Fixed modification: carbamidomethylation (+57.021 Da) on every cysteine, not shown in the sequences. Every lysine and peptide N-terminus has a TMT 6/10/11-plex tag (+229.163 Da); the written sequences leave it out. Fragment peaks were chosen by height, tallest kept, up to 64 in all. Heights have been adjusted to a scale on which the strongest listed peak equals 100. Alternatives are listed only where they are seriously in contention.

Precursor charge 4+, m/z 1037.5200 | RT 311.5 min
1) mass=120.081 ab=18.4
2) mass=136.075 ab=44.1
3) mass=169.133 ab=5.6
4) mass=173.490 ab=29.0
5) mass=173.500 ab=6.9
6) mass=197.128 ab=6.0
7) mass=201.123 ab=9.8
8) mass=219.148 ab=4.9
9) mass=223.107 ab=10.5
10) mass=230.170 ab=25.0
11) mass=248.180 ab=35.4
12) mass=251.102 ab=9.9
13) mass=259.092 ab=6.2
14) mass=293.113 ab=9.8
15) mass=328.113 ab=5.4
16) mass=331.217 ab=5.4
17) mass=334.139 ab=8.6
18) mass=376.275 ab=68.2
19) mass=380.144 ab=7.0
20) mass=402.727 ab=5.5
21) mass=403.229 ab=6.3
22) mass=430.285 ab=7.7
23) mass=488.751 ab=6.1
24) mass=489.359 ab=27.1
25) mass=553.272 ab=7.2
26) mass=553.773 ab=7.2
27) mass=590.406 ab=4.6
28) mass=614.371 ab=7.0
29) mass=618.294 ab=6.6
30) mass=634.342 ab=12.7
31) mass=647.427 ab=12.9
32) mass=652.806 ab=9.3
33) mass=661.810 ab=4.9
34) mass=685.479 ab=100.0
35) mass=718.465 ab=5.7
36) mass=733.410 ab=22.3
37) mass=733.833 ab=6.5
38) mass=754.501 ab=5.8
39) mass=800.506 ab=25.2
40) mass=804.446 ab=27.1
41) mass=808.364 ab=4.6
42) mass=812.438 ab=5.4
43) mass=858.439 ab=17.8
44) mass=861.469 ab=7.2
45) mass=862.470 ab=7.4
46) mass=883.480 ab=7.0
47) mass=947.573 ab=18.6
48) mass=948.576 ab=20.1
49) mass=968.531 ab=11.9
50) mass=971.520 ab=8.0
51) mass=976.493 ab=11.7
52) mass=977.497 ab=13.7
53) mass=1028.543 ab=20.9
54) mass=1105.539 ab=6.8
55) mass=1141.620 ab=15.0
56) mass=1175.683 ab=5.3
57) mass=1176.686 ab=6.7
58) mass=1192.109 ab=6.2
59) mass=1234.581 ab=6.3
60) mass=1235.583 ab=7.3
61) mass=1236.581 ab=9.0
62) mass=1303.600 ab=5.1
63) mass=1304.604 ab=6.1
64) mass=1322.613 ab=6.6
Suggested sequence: DLGVEDLGIYSCDVTETDGIAASYLIDEEELKR
Reliability: fairly confident, 90%
Elemental formula: C174[13C]8H290N40[15N]2O65S; Error: -2.4 ppm; Share of listed intensity explained: 20%; Bond coverage: 8 of 32; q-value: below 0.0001; Neutral mass: 4146.051 Da; Stretches of unproven order: D1-V4, E5-D6, Y10-D18, G19-I20, S23-R33
Assigned peaks: 812.438 is y11²⁺; 883.480 is y13²⁺ +AA; 968.531 is y15²⁺ +GI; 614.371 is b4; 858.439 is b6 +ED; 971.520 is b7 +L; 1028.543 is b8 +G; 1141.620 is b9 +I; 430.285 is a2; 136.075 is immonium Y; 230.170 is tag ion

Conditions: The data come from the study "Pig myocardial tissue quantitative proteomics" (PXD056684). The sample is from Sus scrofa domesticus. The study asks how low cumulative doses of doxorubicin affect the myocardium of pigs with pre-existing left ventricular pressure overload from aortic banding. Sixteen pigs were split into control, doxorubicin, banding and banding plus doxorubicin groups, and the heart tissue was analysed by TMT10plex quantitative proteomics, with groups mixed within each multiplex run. Sample details: strain: Large White; material: myocardial tissue. Proteolysis: trypsin. Measured on Orbitrap Fusion (HCD).